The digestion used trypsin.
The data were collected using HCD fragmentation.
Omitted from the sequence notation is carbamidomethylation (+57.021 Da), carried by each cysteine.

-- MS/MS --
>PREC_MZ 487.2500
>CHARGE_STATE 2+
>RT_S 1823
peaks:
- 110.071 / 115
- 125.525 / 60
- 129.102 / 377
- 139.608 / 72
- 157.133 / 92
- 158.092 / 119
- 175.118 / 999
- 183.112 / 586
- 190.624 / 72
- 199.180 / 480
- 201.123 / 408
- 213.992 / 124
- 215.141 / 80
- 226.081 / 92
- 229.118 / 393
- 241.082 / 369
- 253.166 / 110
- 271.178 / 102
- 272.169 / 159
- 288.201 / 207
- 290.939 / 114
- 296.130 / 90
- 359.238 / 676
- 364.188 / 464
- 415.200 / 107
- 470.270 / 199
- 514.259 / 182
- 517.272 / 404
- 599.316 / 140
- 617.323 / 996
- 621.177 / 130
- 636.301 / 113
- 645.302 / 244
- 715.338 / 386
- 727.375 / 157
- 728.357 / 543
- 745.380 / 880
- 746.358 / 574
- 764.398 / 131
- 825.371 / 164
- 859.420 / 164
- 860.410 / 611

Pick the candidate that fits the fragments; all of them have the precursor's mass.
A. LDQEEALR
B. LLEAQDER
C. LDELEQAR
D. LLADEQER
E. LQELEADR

Answer: A (LDQEEALR).

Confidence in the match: very high, 99%
Marked peaks: 175.118 y1; 617.323 y5; 745.380 y6; 359.238 y3; 860.410 y7; 728.357 y6-NH3; 364.188 y6-H2O^2; 201.123 a2; 229.118 b2; 288.201 y2; 470.270 y4-H2O; 727.375 y6-H2O; 599.316 y5-H2O; 158.092 y1-NH3; 271.178 y2-NH3